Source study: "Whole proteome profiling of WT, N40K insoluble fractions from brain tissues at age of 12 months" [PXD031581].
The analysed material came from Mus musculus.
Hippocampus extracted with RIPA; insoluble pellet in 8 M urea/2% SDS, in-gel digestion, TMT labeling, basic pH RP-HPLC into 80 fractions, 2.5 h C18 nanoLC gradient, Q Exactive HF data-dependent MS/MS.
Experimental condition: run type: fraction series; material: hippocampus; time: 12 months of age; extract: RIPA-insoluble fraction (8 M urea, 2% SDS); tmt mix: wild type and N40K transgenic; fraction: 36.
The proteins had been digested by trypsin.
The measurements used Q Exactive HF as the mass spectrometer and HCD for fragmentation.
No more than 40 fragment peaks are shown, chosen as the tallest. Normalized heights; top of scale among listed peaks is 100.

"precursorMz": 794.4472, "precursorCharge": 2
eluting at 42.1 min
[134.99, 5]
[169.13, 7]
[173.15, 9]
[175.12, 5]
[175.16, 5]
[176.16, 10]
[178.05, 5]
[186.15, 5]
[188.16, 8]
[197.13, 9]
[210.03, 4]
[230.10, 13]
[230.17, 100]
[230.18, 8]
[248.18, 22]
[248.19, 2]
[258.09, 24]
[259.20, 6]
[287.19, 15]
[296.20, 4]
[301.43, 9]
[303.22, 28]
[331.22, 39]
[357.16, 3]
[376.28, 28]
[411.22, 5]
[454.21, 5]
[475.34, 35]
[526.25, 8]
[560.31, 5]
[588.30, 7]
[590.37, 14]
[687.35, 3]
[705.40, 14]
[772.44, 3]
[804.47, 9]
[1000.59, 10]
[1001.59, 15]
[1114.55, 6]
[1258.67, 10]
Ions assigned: 376.28 y1 +K[TMT6plex] | 475.34 y2 +V | 590.37 y3 +D | 705.40 y4 +D | 804.47 y5 +V | 1000.59 y7 +PV | 331.22 b1 +[TMT6plex]-T | 588.30 b3 +PC[Carbamidomethyl] | 303.22 a1 | 560.31 a3 | 296.20 internal PVV | 357.16 internal C[Carbamidomethyl]PV | 411.22 internal PVVD | 454.21 internal PC[Carbamidomethyl]PV | 526.25 internal PVVDD | 230.17 intact tag
Suggested sequence: [TMT6plex]-TPC[Carbamidomethyl]PVVDDVK[TMT6plex] (99%)
Modified residues: a TMT 6/10/11-plex tag on the N-terminus, carbamidomethylation on C3 and a TMT 6/10/11-plex tag on K10; Share of listed intensity explained: 60%; Bonds covered: 7 of 9; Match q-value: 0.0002; Source protein: Astrotactin-1 (Astn1, Q61137); Species: Mus musculus; Order not shown by the fragments: P2-C3, P4-V5